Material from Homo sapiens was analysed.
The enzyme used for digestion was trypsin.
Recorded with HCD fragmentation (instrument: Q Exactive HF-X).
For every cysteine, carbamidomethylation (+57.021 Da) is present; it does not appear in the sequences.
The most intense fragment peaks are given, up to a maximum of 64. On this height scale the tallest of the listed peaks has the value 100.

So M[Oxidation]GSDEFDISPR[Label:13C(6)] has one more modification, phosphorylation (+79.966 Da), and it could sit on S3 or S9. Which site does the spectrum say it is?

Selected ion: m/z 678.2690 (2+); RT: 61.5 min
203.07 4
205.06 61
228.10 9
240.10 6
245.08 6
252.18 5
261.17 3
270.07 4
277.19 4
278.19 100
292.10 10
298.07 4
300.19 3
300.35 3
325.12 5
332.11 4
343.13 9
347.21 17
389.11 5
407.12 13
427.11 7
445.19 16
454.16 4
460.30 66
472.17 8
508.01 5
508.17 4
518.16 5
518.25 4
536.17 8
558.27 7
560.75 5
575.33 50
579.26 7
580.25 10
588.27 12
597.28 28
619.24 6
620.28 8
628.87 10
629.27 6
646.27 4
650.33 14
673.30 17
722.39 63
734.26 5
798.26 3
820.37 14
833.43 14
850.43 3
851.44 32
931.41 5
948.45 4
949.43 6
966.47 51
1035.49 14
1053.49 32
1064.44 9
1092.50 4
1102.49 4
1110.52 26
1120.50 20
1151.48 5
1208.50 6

Site assignment: S9 (M[Oxidation]GSDEFDIS[Phospho]PR[Label:13C(6)]). Fits S9, not S3: y3 at 445.19, y5 at 673.30 and y6 at 820.37.

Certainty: 0.99
Labelled peaks: y2 (278.19), y4-H3PO4 (460.30), y6-H3PO4 (722.39), b2 (205.06), y8-H3PO4 (966.47), y5-H3PO4 (575.33), y7-H3PO4 (851.44), y9-H3PO4 (1053.49), y10-H3PO4 (1110.52), y3-H3PO4 (347.21), y5 (673.30), y3 (445.19), y6 (820.37), b4 (407.12), b3 (292.10), y8 (1064.44), b3-CH4SO (228.10), b4-CH4SO (343.13), b5 (536.17), b5-CH4SO (472.17), y4 (558.27), y7 (949.43), DE internal (245.08), precursor-H3PO4²⁺ (629.27), y10 (1208.50), b6-CH4SO (619.24), b5-H2O (518.16), b7-CH4SO (734.26), b4-H2O (389.11), y9 (1151.48), y7-H2O (931.41), SD internal (203.07), precursor-CH4SO²⁺ (646.27), SDE internal (332.11), a5 (508.17), y2-NH3 (261.17), b7 (798.26)